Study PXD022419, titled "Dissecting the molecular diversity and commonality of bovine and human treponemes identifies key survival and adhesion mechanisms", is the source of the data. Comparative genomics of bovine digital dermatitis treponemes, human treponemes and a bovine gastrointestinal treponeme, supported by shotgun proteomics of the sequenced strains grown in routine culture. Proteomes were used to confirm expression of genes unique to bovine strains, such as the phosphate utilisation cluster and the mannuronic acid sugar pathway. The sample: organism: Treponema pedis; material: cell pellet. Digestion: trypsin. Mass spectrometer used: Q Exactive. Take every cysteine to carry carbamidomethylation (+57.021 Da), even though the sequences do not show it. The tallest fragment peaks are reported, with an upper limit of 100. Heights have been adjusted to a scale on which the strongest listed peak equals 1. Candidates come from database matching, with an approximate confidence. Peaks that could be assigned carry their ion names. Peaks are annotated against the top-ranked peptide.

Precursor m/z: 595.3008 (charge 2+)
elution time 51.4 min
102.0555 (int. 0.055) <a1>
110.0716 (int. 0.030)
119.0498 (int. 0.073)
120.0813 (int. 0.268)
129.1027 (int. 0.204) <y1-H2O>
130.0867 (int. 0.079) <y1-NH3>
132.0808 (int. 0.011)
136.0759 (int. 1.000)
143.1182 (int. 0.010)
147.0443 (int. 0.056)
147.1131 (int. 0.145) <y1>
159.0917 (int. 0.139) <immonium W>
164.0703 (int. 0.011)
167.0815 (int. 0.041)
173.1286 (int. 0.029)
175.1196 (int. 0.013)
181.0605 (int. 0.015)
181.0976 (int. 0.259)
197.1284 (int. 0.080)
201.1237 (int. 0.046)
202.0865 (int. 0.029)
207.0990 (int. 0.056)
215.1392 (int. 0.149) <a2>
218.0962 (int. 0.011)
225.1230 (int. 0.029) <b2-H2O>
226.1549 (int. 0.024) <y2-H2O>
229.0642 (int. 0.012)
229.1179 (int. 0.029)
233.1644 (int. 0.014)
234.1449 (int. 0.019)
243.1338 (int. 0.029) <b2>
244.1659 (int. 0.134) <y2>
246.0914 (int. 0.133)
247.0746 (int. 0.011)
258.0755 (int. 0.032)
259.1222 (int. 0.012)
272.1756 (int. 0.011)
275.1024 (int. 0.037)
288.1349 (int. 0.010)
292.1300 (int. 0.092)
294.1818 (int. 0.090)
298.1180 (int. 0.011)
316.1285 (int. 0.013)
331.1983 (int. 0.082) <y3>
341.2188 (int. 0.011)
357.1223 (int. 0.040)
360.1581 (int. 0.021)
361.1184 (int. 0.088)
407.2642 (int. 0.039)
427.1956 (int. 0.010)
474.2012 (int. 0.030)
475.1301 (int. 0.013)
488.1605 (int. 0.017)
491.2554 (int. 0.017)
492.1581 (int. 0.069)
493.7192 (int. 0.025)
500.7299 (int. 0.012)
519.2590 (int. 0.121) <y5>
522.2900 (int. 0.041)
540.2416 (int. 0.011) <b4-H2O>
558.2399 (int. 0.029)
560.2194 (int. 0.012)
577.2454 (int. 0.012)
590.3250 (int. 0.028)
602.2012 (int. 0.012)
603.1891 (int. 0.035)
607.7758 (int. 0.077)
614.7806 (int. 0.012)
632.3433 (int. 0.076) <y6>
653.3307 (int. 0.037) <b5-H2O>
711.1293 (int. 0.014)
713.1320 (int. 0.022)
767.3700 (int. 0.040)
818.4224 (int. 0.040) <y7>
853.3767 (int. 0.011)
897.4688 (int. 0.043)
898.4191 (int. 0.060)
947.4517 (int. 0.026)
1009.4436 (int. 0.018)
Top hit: ELEWIGMSPK (confidence 0.99)
Elemental formula: C54H84N12O16S
Error: +1.8 ppm
Intensity explained: 28%
Bond coverage: 7 of 9
Source protein: Energy-dependent translational throttle protein EttA (ettA, S5ZVB3)
Protein positions: 277-286
Order not fixed by the main ion series: E1-L2, G6-M7
Another precursor seems to contribute: YQMNMDLFK, charge 2, m/z 595.27; its peaks: 292.1300: b2; 294.1818: y2; 407.2642: y3; 522.2900: y4; 767.3700: y6; 898.4191: y7